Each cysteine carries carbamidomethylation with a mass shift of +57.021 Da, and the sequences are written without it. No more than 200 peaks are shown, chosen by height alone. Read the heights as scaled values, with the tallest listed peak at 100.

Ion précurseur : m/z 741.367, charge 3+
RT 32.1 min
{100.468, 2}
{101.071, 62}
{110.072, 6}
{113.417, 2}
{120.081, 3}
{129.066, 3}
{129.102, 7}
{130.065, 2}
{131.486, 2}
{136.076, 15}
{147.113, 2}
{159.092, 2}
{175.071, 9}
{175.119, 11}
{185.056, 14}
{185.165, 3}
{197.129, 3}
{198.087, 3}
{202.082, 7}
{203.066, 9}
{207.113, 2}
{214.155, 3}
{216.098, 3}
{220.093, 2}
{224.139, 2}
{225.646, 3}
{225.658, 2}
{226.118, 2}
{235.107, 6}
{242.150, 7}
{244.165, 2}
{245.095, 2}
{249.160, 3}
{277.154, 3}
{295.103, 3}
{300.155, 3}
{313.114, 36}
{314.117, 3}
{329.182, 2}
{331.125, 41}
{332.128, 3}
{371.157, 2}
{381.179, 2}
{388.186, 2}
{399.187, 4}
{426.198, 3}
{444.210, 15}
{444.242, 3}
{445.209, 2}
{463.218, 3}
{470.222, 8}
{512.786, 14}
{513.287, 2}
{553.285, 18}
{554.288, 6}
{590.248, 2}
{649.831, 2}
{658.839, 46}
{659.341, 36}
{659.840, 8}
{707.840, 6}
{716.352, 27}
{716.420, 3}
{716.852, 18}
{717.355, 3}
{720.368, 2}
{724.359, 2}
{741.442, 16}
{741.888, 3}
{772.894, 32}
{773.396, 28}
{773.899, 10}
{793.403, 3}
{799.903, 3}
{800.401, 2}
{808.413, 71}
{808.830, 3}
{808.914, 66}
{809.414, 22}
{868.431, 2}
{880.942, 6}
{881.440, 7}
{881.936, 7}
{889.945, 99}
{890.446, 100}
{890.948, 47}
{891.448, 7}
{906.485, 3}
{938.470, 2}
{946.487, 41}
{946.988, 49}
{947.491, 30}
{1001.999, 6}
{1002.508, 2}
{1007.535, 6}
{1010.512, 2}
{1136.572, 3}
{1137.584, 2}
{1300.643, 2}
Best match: DSQLYALDYETLTRPHSGR (confidence 0.99)
Molecular formula: C96H148N28O33
Theoretical neutral mass: 2221.0764 Da
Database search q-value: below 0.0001
Species: Mus musculus
Measured neutral mass: 2221.079 Da
Order taken from the database: D1-S2, Y9-E10, T11-R14, P15-G18
Ions assigned: 101.071 [immonium Q], 110.072 [immonium H], 136.076 [immonium Y], 175.071 [a2], 175.119 [y1], 185.056 [b2-18], 198.087 [int SQ-18], 203.066 [b2], 207.113 [int YA-28], 214.155 [int QL-28], 216.098 [int SQ], 235.107 [int YA], 242.150 [int QL], 249.160 [int LY-28], 277.154 [int LY], 300.155 [int ALD], 313.114 [b3-18], 314.117 [b3-18 M+1], 329.182 [int SQL], 331.125 [b3], 332.128 [b3 M+1], 426.198 [b4-18], 444.210 [b4], 445.209 [b4 M+1], 463.218 [int YALD], 512.786 [y9^2], 513.287 [y9^2 M+1], 553.285 [y5], 554.288 [y5 M+1], 590.248 [b5-17], 649.831 [y11-18^2], 658.839 [y11^2], 659.341 [y11^2 M+1], 659.840 [y11^2 M+2], 707.840 [y12-17^2], 716.352 [y12^2], 716.852 [y12^2 M+1], 717.355 [y12^2 M+2], 772.894 [y13^2], 773.396 [y13^2 M+1], 773.899 [y13^2 M+2], 793.403 [y7-17], 799.903 [y14-17^2], 800.401 [y14-17^2 M+1], 808.413 [y14^2], 808.914 [y14^2 M+1], 809.414 [y14^2 M+2], 880.942 [y15-18^2], 881.440 [y15-18^2 M+1], 881.936 [y15-18^2 M+2], 889.945 [y15^2], 890.446 [y15^2 M+1], 890.948 [y15^2 M+2], 891.448 [y15^2 M+3], 906.485 [y8-17], 946.487 [y16^2], 946.988 [y16^2 M+1], 947.491 [y16^2 M+2], 1001.999 [y17-17^2], 1002.508 [y17-17^2 M+1], 1007.535 [y9-17], 1010.512 [y17^2], 1136.572 [y10-17], 1137.584 [y10-17 M+1]

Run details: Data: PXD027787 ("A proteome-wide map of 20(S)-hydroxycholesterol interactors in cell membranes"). Species sampled: Mus musculus. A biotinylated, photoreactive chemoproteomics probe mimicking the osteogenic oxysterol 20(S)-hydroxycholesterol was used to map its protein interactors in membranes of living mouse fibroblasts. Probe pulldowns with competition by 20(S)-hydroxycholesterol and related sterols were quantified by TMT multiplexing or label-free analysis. Digested with trypsin. The data were collected using HCD fragmentation.